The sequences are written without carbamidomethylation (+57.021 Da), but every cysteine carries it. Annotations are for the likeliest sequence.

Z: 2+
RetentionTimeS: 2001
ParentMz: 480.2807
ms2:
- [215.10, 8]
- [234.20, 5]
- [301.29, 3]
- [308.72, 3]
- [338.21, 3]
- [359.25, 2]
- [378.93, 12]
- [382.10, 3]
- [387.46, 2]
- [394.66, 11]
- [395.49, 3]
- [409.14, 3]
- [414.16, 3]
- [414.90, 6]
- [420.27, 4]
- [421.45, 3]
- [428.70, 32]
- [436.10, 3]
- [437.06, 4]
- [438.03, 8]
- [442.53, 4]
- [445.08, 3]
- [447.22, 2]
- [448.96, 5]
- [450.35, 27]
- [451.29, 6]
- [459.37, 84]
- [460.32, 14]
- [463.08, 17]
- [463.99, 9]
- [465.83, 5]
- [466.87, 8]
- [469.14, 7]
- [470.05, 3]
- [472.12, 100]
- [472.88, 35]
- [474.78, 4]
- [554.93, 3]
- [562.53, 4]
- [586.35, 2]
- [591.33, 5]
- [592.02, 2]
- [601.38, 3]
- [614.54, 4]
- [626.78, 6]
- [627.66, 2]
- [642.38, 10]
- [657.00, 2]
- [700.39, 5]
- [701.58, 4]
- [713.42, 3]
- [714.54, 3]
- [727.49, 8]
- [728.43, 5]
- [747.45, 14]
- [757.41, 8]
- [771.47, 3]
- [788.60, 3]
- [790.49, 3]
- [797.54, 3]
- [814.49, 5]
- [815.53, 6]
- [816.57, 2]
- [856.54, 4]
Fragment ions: {"359.25": "b3", "472.12": "prec-NH3^2", "586.35": "b5", "601.38": "y5", "700.39": "b6", "714.54": "y6", "797.54": "y7-H2O", "815.53": "y7", "816.57": "y7 iso1"}
Match: [Carbamyl]-TTLNINIK - 0.65

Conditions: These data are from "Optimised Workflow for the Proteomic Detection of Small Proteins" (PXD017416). The sample was sourced from Bacillus subtilis subsp. subtilis str. 168. Recorded for this sample: strain: 168 trp+; material: cells; extract: Lys-C digest; method: LTQ Orbitrap Elite, CID. Ion dissociation was performed by CID. Fragment tolerance: 0.5 m/z.